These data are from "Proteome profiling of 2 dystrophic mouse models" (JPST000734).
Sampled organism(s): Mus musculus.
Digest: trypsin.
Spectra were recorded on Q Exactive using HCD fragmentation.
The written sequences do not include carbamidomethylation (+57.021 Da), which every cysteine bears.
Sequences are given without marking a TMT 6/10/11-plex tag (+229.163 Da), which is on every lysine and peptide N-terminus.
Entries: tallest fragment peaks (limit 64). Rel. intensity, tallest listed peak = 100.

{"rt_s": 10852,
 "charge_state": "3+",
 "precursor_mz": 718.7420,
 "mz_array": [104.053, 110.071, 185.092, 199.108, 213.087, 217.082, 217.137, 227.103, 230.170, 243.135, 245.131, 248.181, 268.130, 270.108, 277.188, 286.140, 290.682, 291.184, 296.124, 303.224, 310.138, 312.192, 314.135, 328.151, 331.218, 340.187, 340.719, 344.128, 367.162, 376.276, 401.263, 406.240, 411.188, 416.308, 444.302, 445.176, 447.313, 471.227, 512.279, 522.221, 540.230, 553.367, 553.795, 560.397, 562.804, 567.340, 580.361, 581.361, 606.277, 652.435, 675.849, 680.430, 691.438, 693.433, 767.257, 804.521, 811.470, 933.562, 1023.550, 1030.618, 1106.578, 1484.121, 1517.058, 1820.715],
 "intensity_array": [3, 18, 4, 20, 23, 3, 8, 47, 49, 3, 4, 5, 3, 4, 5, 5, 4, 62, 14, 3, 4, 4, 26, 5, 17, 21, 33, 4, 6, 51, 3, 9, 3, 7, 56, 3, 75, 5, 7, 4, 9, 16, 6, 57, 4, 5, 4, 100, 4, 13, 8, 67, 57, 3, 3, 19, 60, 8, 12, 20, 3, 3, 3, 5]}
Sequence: TIHVMPDTPEIMLAK
Probability correct: 99%
Error: +2.2 ppm
Matched intensity: 93%
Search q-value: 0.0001
Protein match: Nebulin (Neb, A0A571BF58)
Position in protein: 3700-3714
Organism: Mus musculus
Measured neutral mass: 2153.204 Da
Order not fixed by the main ion series: P6-D7
Interpreted peaks: 376.276 y1, 447.313 y2, 560.397 y3, 691.438 y4, 804.521 y5, 933.562 y6, 1030.618 y7, 331.218 b1, 444.302 b2, 581.361 b3, 291.184 b3++, 680.430 b4, 340.719 b4++, 811.470 b5, 406.240 b5++, 1023.550 b7, 512.279 b7++, 562.804 b8++, 675.849 b10++, 1106.578 b8-H2O, 553.795 b8-H2O++, 303.224 a1, 416.308 a2, 553.367 a3, 652.435 a4, 185.092 internal PD-CO, 199.108 internal TP, 213.087 internal PD, 217.082 internal DT, 217.137 internal IM-CO, 227.103 internal PE, 243.135 internal EI, 245.131 internal IM, 296.124 internal PDT-H2O, 310.138 internal TPE-H2O, 314.135 internal PDT, 328.151 internal TPE, 340.187 internal PEI, 344.128 internal MPD, 411.188 internal PDTP, 445.176 internal MPDT, 471.227 internal PEIM, 540.230 internal PDTPE, 104.053 imm M, 110.071 imm H, 230.170 tag ion